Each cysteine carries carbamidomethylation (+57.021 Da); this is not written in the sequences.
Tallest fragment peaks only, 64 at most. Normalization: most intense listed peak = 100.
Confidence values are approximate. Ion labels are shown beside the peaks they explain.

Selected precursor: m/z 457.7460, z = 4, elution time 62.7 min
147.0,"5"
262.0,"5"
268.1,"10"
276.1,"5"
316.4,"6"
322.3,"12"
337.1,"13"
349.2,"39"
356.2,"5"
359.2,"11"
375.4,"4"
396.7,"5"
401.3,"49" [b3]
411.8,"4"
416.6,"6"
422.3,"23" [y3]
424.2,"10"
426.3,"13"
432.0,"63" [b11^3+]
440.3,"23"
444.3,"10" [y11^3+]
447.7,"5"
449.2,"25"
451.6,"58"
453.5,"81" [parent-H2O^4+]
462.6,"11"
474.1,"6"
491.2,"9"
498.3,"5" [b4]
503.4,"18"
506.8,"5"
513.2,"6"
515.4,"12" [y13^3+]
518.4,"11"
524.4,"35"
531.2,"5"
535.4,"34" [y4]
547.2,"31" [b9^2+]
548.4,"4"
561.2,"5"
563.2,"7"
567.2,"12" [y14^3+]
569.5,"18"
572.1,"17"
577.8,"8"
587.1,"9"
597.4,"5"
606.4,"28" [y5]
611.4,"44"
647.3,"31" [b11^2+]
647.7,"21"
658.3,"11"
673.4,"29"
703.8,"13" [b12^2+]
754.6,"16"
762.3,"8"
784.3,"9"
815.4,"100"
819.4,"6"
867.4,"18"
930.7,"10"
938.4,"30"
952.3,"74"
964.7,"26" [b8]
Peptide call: ERDPKPIQEEALFQK [near certain]
Mods: none
Precursor mass error: +1.2 ppm
Share of listed intensity explained: 34%
Bond coverage: 9 of 14
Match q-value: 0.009
From protein: Pterin-binding domain-containing protein (dnm_013350, A0A975BHW6)
Protein positions: 21-35
Measured neutral mass: 1826.955 Da

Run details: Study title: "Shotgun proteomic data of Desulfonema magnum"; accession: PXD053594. The specimen is from Desulfonema magnum str. Montpellier. Conditions of this sample: material: cells; medium: propionate; extract: whole-cell lysate, in-solution tryptic digest (shotgun). The protease used was trypsin. The peptides were measured on Bruker Daltonics amaZon series. Fragment masses are of low resolution, good to about 0.5 m/z.